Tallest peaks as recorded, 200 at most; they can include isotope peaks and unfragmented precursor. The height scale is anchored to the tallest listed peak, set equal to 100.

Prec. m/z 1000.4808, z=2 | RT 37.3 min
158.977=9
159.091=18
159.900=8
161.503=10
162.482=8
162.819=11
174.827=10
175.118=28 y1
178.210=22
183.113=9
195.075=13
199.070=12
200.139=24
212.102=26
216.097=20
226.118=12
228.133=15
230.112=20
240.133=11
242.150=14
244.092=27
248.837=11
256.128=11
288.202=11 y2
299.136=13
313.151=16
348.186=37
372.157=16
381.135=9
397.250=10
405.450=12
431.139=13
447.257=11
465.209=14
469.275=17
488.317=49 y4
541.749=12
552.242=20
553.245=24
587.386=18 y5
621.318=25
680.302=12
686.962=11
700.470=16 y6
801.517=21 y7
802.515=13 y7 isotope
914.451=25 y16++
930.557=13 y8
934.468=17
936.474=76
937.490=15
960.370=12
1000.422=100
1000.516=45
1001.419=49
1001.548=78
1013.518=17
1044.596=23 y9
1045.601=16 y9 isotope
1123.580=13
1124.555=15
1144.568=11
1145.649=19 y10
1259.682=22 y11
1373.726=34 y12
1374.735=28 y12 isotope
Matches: {"GDNPNENNTNETLVSILR": 0.99}
Order not fixed by the main ion series: G1-D2, N3-E6, S15-I16

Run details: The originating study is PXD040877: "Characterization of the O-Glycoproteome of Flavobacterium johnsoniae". This sample is of Flavobacterium johnsoniae UW101 origin. Conditions of this sample: strain: UW101; material: soluble fraction; extract: SDS-PAGE gel bands, trypsin digest. Proteins were digested with trypsin. Measured on Orbitrap Fusion Lumos.